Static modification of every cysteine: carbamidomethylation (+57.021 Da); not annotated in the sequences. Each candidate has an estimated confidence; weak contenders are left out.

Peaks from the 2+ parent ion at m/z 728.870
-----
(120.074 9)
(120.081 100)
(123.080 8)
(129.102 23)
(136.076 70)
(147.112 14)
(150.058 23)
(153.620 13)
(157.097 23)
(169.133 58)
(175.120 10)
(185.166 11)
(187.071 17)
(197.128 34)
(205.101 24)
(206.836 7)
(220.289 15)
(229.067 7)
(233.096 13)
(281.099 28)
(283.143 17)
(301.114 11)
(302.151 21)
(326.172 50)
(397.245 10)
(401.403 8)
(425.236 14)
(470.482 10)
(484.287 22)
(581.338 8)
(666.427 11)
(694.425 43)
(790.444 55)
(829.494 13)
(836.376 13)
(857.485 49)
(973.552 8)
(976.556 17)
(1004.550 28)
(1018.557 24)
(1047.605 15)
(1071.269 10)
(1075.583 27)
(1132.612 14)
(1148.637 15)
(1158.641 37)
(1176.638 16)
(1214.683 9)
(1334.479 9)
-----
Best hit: IVRDPIYFATMM (0.99)
PTMs: none; Share of listed intensity explained: 52%; Backbone bonds with an ion: 8 of 11; Measured neutral mass: 1455.725 Da
Ions assigned: 150.058 y1 +M, 281.099 y2 +M, 484.287 b4, 581.338 b5 +P, 694.425 b6 +I, 857.485 b7 +Y, 1004.550 b8 +F, 1075.583 b9 +A, 1176.638 b10 +T, 185.166 a2, 666.427 a6, 829.494 a7, 976.556 a8, 1148.637 a10, 205.101 internal TM-CO, 233.096 internal TM, 326.172 internal DPI, 120.081 imm(F), 136.076 imm(Y)

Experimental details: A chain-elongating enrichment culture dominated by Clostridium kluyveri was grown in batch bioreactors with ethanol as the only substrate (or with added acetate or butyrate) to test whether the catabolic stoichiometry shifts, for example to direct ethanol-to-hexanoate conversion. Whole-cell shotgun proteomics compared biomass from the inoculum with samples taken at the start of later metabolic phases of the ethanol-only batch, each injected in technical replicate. Cell pellets lysed by bead beating in TEAB/NaDOC/B-PER, TCA precipitation, reduction, alkylation, trypsin digestion, HLB SPE; nanoLC C18 (EASY-nLC 1200) with Q Exactive Plus Orbitrap, DDA top 10, label-free quantification. The protein sample was treated with trypsin for digestion. Fragmentation was carried out by HCD.